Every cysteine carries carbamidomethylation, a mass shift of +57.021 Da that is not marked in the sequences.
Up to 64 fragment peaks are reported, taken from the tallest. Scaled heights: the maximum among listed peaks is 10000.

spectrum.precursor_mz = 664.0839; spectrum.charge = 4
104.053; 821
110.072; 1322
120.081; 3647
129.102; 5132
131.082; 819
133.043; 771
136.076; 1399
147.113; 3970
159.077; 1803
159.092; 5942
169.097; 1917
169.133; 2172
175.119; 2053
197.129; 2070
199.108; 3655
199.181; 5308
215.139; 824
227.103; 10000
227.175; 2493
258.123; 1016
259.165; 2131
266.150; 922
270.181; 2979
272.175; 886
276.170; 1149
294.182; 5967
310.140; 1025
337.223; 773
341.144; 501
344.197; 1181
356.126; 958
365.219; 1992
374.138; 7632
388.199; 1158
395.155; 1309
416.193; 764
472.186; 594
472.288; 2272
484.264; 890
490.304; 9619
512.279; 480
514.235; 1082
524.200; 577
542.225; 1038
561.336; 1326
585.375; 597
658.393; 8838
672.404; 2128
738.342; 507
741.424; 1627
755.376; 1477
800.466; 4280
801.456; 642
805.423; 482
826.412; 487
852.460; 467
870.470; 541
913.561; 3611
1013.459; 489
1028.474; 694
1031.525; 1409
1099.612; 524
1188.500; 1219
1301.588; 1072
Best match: LILADGGKPENMIICDSAGALHSDR
Conf.: probable, 90%
Could also be: n/a
Elemental formula: C111H185N33O38S2
Monoisotopic mass: 2652.3000 Da
Intensity explained: 14%
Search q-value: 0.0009
From protein: Malate dehydrogenase (TPE_1890, S6A8T0)
Fragment ions: 104.053 immonium M; 110.072 immonium H; 133.043 immonium C(cam); 175.119 y1; 199.181 a2; 227.175 b2; 514.235 y4; 738.342 y7-NH3; 755.376 y7; 826.412 y8; 1028.474 y10; 1188.500 y11; 1301.588 y12

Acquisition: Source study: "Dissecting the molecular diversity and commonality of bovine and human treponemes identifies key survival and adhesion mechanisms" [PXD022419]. Enzyme used for proteolysis: trypsin. Spectra were acquired on Q Exactive.